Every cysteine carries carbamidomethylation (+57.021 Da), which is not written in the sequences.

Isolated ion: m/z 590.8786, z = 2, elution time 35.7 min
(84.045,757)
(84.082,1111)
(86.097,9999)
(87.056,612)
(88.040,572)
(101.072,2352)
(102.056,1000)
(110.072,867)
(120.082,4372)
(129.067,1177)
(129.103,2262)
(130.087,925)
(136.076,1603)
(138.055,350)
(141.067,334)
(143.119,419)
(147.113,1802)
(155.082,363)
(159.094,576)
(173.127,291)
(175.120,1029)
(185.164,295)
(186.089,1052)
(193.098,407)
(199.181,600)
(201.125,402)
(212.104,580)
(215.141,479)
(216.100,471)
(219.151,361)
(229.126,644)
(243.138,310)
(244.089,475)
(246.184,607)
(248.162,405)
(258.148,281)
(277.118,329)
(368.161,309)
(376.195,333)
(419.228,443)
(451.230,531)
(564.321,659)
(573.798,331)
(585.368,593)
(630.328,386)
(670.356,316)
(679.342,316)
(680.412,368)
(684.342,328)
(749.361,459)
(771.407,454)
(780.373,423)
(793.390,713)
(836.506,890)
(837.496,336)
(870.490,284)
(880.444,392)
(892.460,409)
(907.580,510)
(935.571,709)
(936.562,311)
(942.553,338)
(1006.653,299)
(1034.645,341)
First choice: unidentified

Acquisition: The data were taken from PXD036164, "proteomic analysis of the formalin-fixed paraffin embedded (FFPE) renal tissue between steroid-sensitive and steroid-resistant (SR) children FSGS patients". Sample from Homo sapiens. Recorded for this sample: material: kidney biopsy, formalin-fixed paraffin-embedded; clinical group: focal segmental glomerulosclerosis (children). Proteins were subjected to digestion with trypsin. MS instrument: Q Exactive HF | fragmentation: HCD.